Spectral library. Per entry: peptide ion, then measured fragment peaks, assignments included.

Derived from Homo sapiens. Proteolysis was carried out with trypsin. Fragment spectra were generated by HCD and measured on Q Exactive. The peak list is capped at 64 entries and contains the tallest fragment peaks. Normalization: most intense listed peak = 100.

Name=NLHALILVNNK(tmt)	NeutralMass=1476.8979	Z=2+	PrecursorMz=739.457
   Product m/z      intensity            Ion
============================================
      107.9671              4
      110.0715             86     immonium H
      115.0867              4
      120.0810              9
      136.0756             12
      138.0548             14
      138.0658              5
      155.0815              5
      156.1230              3
      158.0923              3
      171.0764              4
      173.1494              6
      175.1189              9
      175.1562              3
      176.1595              4
      181.1081              9     int. HA-CO
      183.1125              3
      186.0758              3
      186.1528              5
      188.1596              8
      200.1393              8            a2+
      204.0866              4
      209.1031             35        int. HA
      227.1752              3        int. LI
      230.1700            100      whole tag
      233.1394              9
      237.0980              3
      248.1805             20
      251.1495              5        int. LH
      287.1913              4
      298.2118              6       int. ALI
      304.1764             13
      322.1868             17       int. LHA
      330.1560              9
      345.1968              3
      347.1826             26        b3-H2O+
      348.1661              4        b3-NH3+
      350.1819             11
      358.2285              5
      365.1929             34            b3+
      376.2751             29            y1+
      382.2055              4
      408.2345              3            a4+
      419.2029              5        b4-NH3+
      435.2702              7      int. LHAL
      436.2297             28            b4+
      473.2900              3        y2-NH3+
      473.3279              5
      490.3181             15            y2+
      504.2924              3
      504.3330              4
      517.3179              5
      521.3192              4            a5+
      549.3148             14            b5+
      552.3092              4
      587.3347              3        y3-NH3+
      603.4022              3
      604.3613             25            y3+
      662.3973              5            b6+
      703.4290             19            y4+
      816.5126             25            y5+
      929.5969             13            y6+
     1042.6821              6            y7+
     1113.7180              6            y8+
$$$$
Confidence: high

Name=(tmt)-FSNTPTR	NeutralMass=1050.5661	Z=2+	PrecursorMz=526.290
   Product m/z      intensity            Ion
============================================
      110.0715             11
      112.0872             18 immonium R-NH3
      113.0712              5
      115.0867              9
      116.0708             16
      120.0809             12     immonium F
      144.0766              4
      157.1082              4        y1-H2O+
      158.0923             26        y1-NH3+
      171.0762              4
      171.1126             18     int. TP-CO
      173.1494              9
      175.1188             93            y1+
      181.0970              8    int. TP-H2O
      186.1529              9
      188.1595             10
      198.1234              5
      199.1076             23        int. TP
      202.0822              5        int. SN
      216.1343              9
      229.1667              4
      230.1700            100      whole tag
      259.1399             16        y2-NH3+
      269.1239              5
      295.1764              5
      303.1299              5       int. SNT
      313.1862              7
      317.1812              8
      331.1789              4
      338.1821              7
      349.2435             19            a1+
      356.1925             44        y3-NH3+
      373.2191             14            y3+
      376.2752              5
      377.2383             23            b1+
      436.2751              5            a2+
      439.2284              4
      446.2582              4        b2-H2O+
      457.2411              5        y4-NH3+
      464.2703             19            b2+
      474.2679              8            y4+
      481.2972              4
      504.2765             16
      517.2853              6        p-H2O++
      550.3181             10            a3+
      560.3021              4        b3-H2O+
      578.3130             50            b3+
      588.3098              4            y5+
      635.3309             13
      651.3653             30            a4+
      661.3507             12        b4-H2O+
      675.3422             18            y6+
      679.3602             44            b4+
      822.4068             11
      835.4126              3
      850.4161              7
      852.4280              8
      876.4284              4
      877.4378              5
      879.4365              7
      893.4442              9
      894.4462             32
      896.4553             33
      897.4548             36
$$$$
Confidence: high